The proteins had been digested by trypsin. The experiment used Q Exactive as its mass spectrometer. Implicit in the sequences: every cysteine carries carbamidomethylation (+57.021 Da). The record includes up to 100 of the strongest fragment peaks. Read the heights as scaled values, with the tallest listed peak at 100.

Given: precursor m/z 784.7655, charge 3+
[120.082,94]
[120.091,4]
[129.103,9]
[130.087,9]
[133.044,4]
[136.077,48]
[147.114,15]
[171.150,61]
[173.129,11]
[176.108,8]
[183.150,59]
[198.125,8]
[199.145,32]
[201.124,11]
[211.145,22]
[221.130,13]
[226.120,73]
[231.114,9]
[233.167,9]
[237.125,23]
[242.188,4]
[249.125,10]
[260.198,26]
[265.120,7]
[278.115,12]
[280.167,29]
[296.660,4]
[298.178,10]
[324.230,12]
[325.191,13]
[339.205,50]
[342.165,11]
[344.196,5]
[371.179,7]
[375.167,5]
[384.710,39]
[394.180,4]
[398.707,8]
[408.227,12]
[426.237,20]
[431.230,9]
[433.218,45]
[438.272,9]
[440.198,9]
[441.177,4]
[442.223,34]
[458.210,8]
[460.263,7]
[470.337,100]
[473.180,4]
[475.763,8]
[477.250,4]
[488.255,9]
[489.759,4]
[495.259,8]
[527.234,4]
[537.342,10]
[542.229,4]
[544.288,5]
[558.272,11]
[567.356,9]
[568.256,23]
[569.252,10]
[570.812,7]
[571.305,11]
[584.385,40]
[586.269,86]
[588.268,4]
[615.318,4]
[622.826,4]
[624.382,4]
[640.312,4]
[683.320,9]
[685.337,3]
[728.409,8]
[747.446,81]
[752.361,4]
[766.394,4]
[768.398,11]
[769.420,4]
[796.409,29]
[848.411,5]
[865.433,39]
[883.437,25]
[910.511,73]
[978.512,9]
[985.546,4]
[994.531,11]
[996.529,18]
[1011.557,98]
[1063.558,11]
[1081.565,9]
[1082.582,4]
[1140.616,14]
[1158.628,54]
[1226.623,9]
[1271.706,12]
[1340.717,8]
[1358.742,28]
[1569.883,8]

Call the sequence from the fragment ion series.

The uncharged mass of the precursor at m/z 784.7655 (3+) is 2351.275 Da.

y ions, from the C-terminus, starting at water plus a proton (19.018):
y1 147.114: +128.096 = K
y2 260.198: +113.084 = L/I
y4 470.337: +210.139 = a gap (could be L/I + P, in either order)
y5 584.385: +114.048 = N
y6 747.446: +163.061 = Y
y7 910.511: +163.065 = Y
y8 1011.557: +101.046 = T
y9 1158.628: +147.071 = F
y10 1271.706: +113.078 = L/I
y11 1358.742: +87.036 = S
Final y -> MH+: 993.54 = a gap that this step does not resolve

b fragments, read from the N-terminus, starting with one proton (1.007):
b2 199.145: +198.138 = maybe V + V
b 537.342: +338.197 = a gap that this step does not resolve
b 624.382: +87.040 = S
b 994.531: +370.149 = a gap that this step does not resolve
b 1081.565: +87.034 = S

The steps fix [198.138 Da][338.197 Da]S[370.149 Da]SLFTYYN[210.139 Da]LK, where a mass stands for residues that they leave open. L stands for leucine or isoleucine, which have the same mass.

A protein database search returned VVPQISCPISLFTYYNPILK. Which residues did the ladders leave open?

Gap 198.138 -> VV (198.137)
Gap 338.197 -> PQI (338.195)
Gap 370.149 -> C[Carbamidomethyl]PI (370.167)
Gap 210.139 -> PI (210.137)
Calculated mass 2351.260 Da; observed 2351.275 Da.

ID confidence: almost certain, 99%
Matched peaks:
mz,ion
120.082,imm. F
129.103,y1-H2O
130.087,y1-NH3
133.044,imm. C(cam)
136.077,imm. Y
147.114,y1
171.150,a2
173.129,IS-CO internal
183.150,PI-CO internal
198.125,PQ-CO internal
199.145,b2
201.124,IS internal
211.145,PI internal
221.130,FT-CO internal
226.120,PQ internal
231.114,FT-H2O internal
237.125,TY-CO internal
242.188,y2-H2O
249.125,FT internal
260.198,y2
265.120,TY internal
278.115,YN internal
280.167,PIS-H2O internal
298.178,PIS internal
324.230,PIL internal
325.191,VPQ internal
339.205,PQI internal
371.179,CPI internal
375.167,YNP internal
426.237,PQIS internal
438.272,VPQI internal
441.177,YYN internal
458.210,ISCP internal
470.337,y4
488.255,YNPI internal
537.342,b5
542.229,TYYN internal
567.356,y5-NH3
570.812,y9-H2O²⁺
571.305,y9-NH3²⁺
584.385,y5
586.269,PQISC internal
624.382,b6
683.320,PQISCP internal
747.446,y6
766.394,b7-H2O
910.511,y7
994.531,b9
1011.557,y8
1063.558,b10-H2O
1081.565,b10
1140.616,y9-H2O
1158.628,y9
1271.706,y10
1340.717,y11-H2O
1358.742,y11